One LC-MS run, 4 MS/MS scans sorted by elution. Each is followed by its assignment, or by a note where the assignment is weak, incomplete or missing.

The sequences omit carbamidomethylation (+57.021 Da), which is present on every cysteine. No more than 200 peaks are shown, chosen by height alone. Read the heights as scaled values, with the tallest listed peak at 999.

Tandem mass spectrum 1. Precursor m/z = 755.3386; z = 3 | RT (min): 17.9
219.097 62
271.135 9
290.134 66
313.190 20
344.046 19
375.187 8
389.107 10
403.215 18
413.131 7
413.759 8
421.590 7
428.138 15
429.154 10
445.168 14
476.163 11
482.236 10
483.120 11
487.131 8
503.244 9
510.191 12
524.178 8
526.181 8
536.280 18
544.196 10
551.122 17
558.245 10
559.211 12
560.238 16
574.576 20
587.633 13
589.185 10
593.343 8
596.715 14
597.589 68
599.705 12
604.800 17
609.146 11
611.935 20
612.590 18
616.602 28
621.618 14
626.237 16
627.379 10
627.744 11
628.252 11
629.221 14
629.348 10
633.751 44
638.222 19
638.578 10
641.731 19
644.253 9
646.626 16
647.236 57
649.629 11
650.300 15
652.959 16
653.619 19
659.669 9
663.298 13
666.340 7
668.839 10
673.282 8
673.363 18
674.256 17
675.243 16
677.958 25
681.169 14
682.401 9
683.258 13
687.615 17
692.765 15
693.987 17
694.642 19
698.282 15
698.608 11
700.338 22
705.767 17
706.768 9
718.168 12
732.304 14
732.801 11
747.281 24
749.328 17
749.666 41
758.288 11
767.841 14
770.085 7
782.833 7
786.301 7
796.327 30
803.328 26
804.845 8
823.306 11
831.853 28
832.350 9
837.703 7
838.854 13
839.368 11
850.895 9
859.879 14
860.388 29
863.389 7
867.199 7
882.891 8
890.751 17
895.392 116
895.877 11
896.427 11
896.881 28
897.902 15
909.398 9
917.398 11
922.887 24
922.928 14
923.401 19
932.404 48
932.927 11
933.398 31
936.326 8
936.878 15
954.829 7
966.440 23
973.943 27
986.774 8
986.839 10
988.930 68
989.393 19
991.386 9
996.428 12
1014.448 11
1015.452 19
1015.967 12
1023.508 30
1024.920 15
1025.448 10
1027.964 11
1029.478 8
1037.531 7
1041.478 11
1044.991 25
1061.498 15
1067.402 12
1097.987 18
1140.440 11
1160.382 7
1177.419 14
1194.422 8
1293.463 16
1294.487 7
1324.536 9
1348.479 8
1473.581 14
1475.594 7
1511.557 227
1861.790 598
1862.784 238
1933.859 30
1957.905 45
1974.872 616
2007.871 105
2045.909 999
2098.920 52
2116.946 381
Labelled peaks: no ion series assigned
Putative peptide: no confident match

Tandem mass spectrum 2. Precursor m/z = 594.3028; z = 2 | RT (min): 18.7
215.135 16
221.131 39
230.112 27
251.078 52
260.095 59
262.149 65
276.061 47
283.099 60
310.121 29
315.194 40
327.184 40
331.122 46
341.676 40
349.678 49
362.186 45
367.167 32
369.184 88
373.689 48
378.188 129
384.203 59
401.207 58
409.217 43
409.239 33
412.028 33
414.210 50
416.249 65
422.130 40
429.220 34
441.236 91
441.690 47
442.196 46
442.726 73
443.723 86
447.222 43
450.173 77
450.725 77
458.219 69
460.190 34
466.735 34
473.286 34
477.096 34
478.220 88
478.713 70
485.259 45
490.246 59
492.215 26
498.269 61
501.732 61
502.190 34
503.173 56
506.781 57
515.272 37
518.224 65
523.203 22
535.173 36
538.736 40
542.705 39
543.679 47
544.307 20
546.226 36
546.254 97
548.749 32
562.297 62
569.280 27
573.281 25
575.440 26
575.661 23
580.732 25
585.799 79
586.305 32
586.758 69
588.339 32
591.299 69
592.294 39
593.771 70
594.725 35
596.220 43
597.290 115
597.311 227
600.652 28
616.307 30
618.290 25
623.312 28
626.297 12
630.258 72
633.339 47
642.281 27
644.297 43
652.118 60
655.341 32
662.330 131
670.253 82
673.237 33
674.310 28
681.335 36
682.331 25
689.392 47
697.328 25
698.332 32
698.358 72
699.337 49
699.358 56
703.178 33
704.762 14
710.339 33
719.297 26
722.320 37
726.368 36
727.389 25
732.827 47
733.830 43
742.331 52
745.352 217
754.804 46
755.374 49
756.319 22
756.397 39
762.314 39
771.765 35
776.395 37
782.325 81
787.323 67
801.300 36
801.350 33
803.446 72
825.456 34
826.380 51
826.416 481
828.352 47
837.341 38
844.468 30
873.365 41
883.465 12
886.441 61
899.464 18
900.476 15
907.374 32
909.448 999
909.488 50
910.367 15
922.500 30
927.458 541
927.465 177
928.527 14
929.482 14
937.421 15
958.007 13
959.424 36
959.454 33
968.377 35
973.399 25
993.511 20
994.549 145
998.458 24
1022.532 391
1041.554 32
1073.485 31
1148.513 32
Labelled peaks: int ATG (230.11), b7²⁺ (349.68), y3 (362.19), b8-H2O²⁺ (369.18), b8²⁺ (378.19), b4 (429.22), y5 (490.25), y10²⁺ (515.27), y6-H2O (573.28), precursor-NH3²⁺ (585.80), precursor-NH3²⁺ isotope (586.31), y6 (591.30), b6 (597.31), y7 (662.33), b7-NH3 (681.34), b7 (698.36), b7 isotope (699.36), a8 (727.39), b8 (755.37), b9 (826.42), a10 (899.46), b10-H2O (909.45), b10 (927.47), b11-H2O (1022.53)
Putative peptide: TGRNPATGATIE
P(correct): 99%
Alternatives: nothing close
Elemental formula: C48H82N16O19
Backbone bonds with an ion: 8 of 11

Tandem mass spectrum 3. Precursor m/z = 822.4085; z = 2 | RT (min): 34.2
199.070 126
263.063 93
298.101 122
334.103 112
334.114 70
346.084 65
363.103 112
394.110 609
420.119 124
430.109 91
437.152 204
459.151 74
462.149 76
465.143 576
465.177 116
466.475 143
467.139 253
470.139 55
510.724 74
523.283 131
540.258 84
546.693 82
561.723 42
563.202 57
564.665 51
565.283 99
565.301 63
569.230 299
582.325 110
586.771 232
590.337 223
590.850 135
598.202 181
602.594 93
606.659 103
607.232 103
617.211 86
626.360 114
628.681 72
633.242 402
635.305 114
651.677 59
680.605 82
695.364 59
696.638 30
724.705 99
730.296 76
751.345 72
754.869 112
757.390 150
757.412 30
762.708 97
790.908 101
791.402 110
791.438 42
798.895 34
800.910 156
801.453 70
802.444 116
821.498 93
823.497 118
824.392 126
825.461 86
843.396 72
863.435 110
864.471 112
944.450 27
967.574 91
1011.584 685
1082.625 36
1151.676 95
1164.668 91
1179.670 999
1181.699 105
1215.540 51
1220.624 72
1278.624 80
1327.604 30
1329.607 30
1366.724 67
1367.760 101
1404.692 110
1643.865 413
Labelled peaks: b3 (394.11), a4 (437.15), b4 (465.14), int PAPLDA (565.30), y12²⁺ (590.34), b6 (633.24), b7 (730.30), y8 (801.45), y10 (1011.58), y11 (1082.63), y12 (1179.67), b13 (1327.60)
Putative peptide: M(ox)MDAPAPLDANAIVAK
P(correct): 50%
Alternatives: MM(ox)DAPAPLDANAIVAK - 20%

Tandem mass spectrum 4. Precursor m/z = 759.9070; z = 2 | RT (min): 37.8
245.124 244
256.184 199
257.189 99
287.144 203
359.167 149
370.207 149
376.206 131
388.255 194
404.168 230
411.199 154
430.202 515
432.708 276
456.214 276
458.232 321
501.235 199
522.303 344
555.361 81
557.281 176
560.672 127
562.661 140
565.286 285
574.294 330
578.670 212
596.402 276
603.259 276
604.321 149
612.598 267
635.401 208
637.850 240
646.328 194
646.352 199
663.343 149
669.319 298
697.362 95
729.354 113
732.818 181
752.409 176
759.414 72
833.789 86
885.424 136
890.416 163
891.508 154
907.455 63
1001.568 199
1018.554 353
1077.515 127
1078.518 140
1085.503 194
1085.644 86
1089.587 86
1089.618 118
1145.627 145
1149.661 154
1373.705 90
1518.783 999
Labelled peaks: b2 (245.12), b3 (359.17), b4 (430.20), b5 (501.24), y12²⁺ (637.85), b8 (885.42), y9 (1018.55), y10 (1089.62), precursor (1518.78)
Putative peptide: PFNAAQQQLFGAVK
P(correct): 70%
Alternatives: nothing close

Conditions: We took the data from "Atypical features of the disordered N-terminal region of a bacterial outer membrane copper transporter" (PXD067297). Organism: Caulobacter vibrioides NA1000. Caulobacter vibrioides strains with mutated or truncated PcoB (outer membrane copper transporter) and PcoA were compared by proteomics of periplasmic/outer membrane fractions. The study asks how the PcoB N-terminal domain affects PcoA and PcoB abundance and stability. Conditions of this sample: strain: NA1000; medium: PYE. Digestion: trypsin. What were the spectra measured on? timsTOF Pro.